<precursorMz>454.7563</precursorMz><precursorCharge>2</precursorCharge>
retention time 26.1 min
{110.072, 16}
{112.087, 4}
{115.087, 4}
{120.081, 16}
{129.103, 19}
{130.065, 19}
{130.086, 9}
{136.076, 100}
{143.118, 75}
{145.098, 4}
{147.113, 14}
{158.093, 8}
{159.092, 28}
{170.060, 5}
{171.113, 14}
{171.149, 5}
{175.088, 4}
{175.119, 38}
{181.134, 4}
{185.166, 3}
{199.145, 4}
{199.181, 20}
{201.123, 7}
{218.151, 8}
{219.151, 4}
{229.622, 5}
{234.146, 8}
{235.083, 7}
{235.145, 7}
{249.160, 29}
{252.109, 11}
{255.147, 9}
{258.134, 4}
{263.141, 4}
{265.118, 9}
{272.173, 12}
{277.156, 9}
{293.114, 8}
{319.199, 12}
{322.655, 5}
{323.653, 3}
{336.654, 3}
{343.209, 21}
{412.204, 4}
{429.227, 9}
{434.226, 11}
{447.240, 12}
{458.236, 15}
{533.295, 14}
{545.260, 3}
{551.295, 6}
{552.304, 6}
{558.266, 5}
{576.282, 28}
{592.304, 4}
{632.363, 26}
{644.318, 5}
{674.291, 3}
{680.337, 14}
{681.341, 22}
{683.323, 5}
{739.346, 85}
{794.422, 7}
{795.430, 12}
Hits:
1. LYVVDTAK [almost certain, 99%]
Elemental formula: C42H69N9O13 | Error: -3.8 ppm | Matched intensity: 30% | Backbone bonds with an ion: 7 of 7 | Protein: Methanethiol oxidase (LOC123071957, A0A9R1FPZ8) | Organism: Triticum aestivum | Observed mass: 907.498 Da
Assigned peaks:
y1-H2O	129.103
y1-NH3	130.086
immonium Y	136.076
y1	147.113
y2-NH3	201.123
y2	218.151
a2	249.160
b2	277.156
y3	319.199
y4	434.226
y5	533.295
y6	632.363
y7	795.430

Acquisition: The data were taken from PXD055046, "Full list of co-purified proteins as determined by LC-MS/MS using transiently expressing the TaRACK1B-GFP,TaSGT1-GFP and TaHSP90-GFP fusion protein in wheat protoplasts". Organism of origin: Triticum aestivum. Sample conditions: material: protoplasts; genotype: transient expression of TaSGT1-GFP; treatment: bait TaSGT1-GFP; time: 16 h after transfection; extract: immunoprecipitation eluate. The enzyme used for digestion was trypsin. Precursors were fragmented using HCD.